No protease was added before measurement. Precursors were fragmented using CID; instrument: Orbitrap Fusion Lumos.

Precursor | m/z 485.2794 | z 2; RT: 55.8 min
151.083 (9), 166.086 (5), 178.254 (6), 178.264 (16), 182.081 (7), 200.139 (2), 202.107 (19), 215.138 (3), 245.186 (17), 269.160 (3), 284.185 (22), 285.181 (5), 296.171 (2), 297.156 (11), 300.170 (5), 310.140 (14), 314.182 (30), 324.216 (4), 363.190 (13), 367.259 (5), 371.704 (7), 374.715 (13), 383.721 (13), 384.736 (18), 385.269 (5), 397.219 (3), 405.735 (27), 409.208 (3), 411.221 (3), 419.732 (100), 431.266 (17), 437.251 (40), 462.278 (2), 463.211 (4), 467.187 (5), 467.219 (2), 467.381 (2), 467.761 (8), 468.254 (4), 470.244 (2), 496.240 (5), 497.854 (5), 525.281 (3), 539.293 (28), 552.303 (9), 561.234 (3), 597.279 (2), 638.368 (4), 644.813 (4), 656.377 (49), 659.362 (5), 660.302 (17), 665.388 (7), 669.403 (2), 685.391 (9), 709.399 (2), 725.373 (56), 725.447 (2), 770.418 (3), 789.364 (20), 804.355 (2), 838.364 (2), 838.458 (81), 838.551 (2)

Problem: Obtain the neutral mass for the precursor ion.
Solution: 968.544 Da, the result of (m/z minus 1.00728) times 2.

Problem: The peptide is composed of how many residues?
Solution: 9 residues long.

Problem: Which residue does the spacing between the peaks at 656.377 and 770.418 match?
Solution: The interval measures 114.041 and matches asparagine (N), residue mass 114.043.

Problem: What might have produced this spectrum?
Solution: KANPGAWIL - 99%

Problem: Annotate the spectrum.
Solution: {"245.19": "y2", "431.27": "y3", "656.38": "y6", "770.42": "y7", "200.14": "b2", "314.18": "b3", "468.25": "b5", "539.29": "b6", "725.37": "b7", "363.19": "b7^2", "838.46": "b8", "419.73": "b8^2", "296.17": "b3-18", "297.16": "b3-17", "411.22": "b8-17^2", "300.17": "int(WI)", "525.28": "int(PGAWI)"}